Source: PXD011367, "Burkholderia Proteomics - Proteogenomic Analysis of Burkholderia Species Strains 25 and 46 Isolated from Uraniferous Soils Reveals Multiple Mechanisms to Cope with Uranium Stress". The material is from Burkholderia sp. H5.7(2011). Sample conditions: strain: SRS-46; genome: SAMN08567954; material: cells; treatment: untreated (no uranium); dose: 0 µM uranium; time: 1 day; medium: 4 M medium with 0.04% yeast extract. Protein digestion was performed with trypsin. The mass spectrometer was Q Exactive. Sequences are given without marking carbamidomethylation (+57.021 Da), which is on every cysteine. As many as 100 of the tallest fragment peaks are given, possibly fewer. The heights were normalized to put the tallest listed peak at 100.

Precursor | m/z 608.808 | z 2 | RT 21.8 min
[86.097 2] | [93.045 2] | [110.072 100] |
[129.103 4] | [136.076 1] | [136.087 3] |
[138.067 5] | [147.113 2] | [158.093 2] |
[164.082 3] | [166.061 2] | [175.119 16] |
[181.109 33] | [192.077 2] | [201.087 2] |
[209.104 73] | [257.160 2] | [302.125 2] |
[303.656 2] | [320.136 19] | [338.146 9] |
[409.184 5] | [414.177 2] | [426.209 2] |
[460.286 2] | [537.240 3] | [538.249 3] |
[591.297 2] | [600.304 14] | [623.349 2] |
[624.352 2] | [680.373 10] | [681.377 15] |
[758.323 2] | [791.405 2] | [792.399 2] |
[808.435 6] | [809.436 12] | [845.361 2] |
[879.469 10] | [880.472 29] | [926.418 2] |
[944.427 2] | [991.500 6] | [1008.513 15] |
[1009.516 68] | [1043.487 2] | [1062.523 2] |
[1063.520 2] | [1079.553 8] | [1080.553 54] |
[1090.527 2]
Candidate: HAEAQGYSVVR [confident]
Elemental formula: C52H81N17O17
Calculated mass: 1215.5996 Da
Bonds covered: 8 of 10
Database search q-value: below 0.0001
Annotation: imm H (110.07); imm Y (136.08); y1-NH3 (158.09); y1 (175.12); a2 (181.11); AE internal (201.09); b2 (209.10); y2-NH3 (257.16); b3-H2O (320.14); b3 (338.15); b4 (409.18); y4 (460.29); b5 (537.24); y5 (623.35); y6 (680.37); y7-NH3 (791.41); y7 (808.44); y8 (879.47); y9 (1008.51); y10-NH3 (1062.52); y10-NH3 iso1 (1063.52); y10 (1079.55)